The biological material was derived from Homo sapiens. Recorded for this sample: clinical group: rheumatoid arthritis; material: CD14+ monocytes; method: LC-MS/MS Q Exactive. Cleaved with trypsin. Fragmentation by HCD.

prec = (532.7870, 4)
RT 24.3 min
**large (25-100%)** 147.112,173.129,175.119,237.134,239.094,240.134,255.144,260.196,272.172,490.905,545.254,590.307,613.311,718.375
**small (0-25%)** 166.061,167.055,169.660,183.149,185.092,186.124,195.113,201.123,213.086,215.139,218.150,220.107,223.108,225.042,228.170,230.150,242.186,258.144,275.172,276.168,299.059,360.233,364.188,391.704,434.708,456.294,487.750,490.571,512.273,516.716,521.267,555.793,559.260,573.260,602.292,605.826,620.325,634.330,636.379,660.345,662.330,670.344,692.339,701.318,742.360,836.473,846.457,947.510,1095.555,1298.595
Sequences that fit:
#1 VKETADFKVYTKGAGSGELK, strong
PTMs: none
Formula: C95H154N24O31
Theoretical neutral mass: 2127.1212 Da
Error: -1.1 ppm
Backbone bonds with an ion: 8 of 19
Protein: Filamin-A (FLNA, P21333)
Residues whose order the peaks leave open: V1-K2, E3-V9, G13-A14, G15-E18
Fragment matches: {"147.112": "y1", "228.170": "b2", "242.186": "y2-H2O", "258.144": "y5-H2O^2+", "260.196": "y2", "364.188": "int VYT", "512.273": "b5-NH3", "555.793": "y11^2+", "590.307": "y6", "634.330": "y18^3+", "718.375": "y8", "846.457": "y9", "947.510": "y10"}